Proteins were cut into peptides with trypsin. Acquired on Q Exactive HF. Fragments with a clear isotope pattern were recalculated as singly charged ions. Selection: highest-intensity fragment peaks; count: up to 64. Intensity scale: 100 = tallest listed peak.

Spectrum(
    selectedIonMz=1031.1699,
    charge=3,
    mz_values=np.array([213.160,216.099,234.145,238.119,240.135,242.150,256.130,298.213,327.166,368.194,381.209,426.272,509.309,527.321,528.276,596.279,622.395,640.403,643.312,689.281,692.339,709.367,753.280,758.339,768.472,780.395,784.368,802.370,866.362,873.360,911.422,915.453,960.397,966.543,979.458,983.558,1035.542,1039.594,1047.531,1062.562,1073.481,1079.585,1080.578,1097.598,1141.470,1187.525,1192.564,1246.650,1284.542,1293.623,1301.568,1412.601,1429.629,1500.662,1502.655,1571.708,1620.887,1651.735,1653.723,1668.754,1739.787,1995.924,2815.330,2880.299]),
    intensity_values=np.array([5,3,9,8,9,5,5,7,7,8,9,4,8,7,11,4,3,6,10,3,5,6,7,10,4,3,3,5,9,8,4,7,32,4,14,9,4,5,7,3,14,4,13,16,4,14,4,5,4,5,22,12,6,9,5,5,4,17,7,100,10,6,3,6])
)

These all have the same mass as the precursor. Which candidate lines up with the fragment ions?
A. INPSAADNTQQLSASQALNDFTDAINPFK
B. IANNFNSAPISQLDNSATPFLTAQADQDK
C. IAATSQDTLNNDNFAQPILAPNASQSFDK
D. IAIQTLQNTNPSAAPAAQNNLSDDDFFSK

Best fit: D

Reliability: 99%
Assignments:
1668.75: y15
960.40: y8
1301.57: y11
1651.74: y15-NH3
1097.60: b10
1073.48: y9
1187.53: y10
1080.58: b10-NH3
1412.60: y12-NH3
643.31: y5
758.34: y6
1739.79: y16
381.21: y3
240.14: int. AAP
1500.66: y13
234.15: y2
983.56: b9
873.36: y7
509.31: b5-H2O
368.19: int. PAAQ
327.17: int. PSAA
298.21: b3
527.32: b5
640.40: b6
1429.63: y12
256.13: y4-NH3++
1571.71: y14
242.15: int. IQ
426.27: b4
768.47: b7
1079.59: b10-H2O
596.28: int. PAAQNN
1284.54: y11-NH3
622.40: b6-H2O
216.10: int. NT